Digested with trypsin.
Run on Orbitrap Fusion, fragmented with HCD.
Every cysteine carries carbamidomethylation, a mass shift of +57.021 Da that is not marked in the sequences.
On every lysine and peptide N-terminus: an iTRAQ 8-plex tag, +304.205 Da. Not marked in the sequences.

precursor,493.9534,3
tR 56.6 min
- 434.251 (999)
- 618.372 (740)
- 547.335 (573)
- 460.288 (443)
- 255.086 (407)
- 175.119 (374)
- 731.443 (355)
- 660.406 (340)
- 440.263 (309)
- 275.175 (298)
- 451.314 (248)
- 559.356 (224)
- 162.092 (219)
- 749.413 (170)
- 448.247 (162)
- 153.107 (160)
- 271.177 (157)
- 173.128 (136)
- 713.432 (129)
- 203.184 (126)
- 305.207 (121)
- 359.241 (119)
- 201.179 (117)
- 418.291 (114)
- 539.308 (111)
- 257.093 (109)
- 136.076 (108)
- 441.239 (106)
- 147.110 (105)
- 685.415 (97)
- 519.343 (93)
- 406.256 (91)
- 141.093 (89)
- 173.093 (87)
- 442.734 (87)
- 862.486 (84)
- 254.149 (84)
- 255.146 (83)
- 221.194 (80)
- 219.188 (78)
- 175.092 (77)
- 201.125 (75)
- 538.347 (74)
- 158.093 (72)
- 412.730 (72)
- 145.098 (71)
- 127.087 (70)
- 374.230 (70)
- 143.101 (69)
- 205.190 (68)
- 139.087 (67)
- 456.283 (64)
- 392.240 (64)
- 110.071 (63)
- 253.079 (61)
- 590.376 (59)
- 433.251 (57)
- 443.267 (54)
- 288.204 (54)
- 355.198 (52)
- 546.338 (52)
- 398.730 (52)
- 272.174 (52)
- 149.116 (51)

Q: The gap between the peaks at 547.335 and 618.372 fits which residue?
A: Gap 71.037: alanine (A), residue mass 71.037.

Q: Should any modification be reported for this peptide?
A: Negative.

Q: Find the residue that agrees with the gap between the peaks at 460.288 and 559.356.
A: The difference is 99.068, which corresponds to valine (V), residue mass 99.068.

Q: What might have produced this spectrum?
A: EIAMATVTALR (prob. 99%)

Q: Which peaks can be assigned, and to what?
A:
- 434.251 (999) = b1
- 618.372 (740) = b3
- 547.335 (573) = b2
- 460.288 (443) = y4
- 255.086 (407) = ?
- 175.119 (374) = y1
- 731.443 (355) = y7
- 660.406 (340) = y6
- 440.263 (309) = ?
- 275.175 (298) = ?
- 451.314 (248) = ?
- 559.356 (224) = y5
- 162.092 (219) = ?
- 749.413 (170) = b4
- 448.247 (162) = ?
- 153.107 (160) = ?
- 271.177 (157) = y2-NH3
- 173.128 (136) = internal TV-CO
- 713.432 (129) = y7-H2O
- 203.184 (126) = ?
- 305.207 (121) = ?
- 359.241 (119) = y3
- 201.179 (117) = ?
- 418.291 (114) = ?
- 539.308 (111) = ?
- 257.093 (109) = ?
- 136.076 (108) = ?
- 441.239 (106) = ?
- 147.110 (105) = ?
- 685.415 (97) = ?
- 519.343 (93) = a2
- 406.256 (91) = a1
- 141.093 (89) = ?
- 173.093 (87) = internal AT
- 442.734 (87) = ?
- 862.486 (84) = y8
- 254.149 (84) = ?
- 255.146 (83) = ?
- 221.194 (80) = ?
- 219.188 (78) = ?
- 175.092 (77) = ?
- 201.125 (75) = internal TV
- 538.347 (74) = ?
- 158.093 (72) = y1-NH3
- 412.730 (72) = ?
- 145.098 (71) = internal AT-CO
- 127.087 (70) = ?
- 374.230 (70) = ?
- 143.101 (69) = ?
- 205.190 (68) = ?
- 139.087 (67) = ?
- 456.283 (64) = ?
- 392.240 (64) = ?
- 110.071 (63) = ?
- 253.079 (61) = ?
- 590.376 (59) = a3
- 433.251 (57) = ?
- 443.267 (54) = y4-NH3
- 288.204 (54) = y2
- 355.198 (52) = ?
- 546.338 (52) = ?
- 398.730 (52) = ?
- 272.174 (52) = ?
- 149.116 (51) = ?

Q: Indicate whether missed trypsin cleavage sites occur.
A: It has none.